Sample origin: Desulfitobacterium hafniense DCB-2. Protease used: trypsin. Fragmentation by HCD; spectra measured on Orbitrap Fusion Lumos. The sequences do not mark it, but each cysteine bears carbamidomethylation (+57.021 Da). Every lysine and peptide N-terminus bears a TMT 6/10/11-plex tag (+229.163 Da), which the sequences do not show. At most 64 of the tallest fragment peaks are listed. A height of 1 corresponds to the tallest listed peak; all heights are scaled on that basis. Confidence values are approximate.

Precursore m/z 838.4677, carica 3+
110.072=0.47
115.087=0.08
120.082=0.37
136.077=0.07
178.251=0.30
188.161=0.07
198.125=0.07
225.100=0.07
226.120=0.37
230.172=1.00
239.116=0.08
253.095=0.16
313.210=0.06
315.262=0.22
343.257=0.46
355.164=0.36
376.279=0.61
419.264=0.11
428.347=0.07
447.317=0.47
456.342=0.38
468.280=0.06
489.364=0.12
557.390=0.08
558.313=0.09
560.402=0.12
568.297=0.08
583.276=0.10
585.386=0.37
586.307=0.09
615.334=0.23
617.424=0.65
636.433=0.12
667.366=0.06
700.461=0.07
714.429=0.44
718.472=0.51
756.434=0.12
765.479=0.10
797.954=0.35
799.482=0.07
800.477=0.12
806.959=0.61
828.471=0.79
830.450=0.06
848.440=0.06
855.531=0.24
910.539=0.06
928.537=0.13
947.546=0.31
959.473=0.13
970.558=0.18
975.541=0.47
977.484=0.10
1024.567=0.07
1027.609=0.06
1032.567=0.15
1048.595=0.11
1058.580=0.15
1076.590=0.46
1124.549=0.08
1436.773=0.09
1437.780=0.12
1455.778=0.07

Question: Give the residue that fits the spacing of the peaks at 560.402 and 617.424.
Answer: Between the peaks lies a gap of 57.022, matching glycine (G), for which the residue mass is 57.021.

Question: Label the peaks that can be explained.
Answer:
  376.279 y1+ +K
  447.317 y2+ +A
  560.402 y3+ +I
  617.424 y4+ +G
  718.472 y5+ +T
  855.531 y6+ +H
  970.558 y7+ +D
  343.257 b1+ +L
  456.342 b2+ +I
  585.386 b3+ +E
  714.429 b4+ +E
  828.471 b5+ +N
  975.541 b6+ +F
  1076.590 b7+ +T
  700.461 y5-H2O+
  419.264 y6-H2O++
  1058.580 b7-H2O+
  315.262 a1+
  428.347 a2+
  557.390 a3+
  800.477 a5+
  947.546 a6+
  1048.595 a7+
  198.125 int(PQ-CO)
  225.100 int(DH-CO)
  226.120 int(PQ)
  239.116 int(HT)
  253.095 int(DH)
  355.164 int(PQE)
  583.276 int(PQEID)
  110.072 immonium H
  120.082 immonium F
  230.172 cleaved tag

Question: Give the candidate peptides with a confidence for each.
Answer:
1. LIEENFTPQEIDHTGIAK (prob. 0.99)

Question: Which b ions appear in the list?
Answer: b1, b2, b3, b4, b5, b6 and b7.

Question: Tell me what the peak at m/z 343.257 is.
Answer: That peak, m/z 343.257, is b1+: the first residue (L), charge 1+.

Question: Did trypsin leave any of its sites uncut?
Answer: Missed cleavages: none.

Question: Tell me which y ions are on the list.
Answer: y1, y2, y3, y4, y5, y6 and y7.